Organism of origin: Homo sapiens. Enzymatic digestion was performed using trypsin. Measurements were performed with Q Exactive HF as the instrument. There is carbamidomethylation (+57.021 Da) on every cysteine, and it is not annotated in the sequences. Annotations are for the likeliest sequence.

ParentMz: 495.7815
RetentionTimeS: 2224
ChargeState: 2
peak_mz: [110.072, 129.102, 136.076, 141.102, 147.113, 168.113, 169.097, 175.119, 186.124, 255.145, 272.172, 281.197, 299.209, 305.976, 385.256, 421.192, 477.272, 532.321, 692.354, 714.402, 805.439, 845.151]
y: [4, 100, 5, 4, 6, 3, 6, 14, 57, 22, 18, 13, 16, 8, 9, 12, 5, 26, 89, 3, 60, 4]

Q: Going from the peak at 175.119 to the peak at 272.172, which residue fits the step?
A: The gap comes to 97.053. The residue that fits is proline (P), residue mass 97.053.

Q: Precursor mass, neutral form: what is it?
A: 989.548 Da, from (m/z − 1.00728) × 2.

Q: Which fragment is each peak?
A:
ion	m/z
y1+	175.12
y2+	272.17
y3+	385.26
y4+	532.32
y5+	692.35
y6+	805.44
b2+	186.12
b3+	299.21
y2-NH3+	255.15
b2-H2O+	168.11
b2-NH3+	169.10
b3-H2O+	281.20
ICF internal	421.19

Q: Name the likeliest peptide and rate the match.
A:
* GKICFIPR (prob. 99%)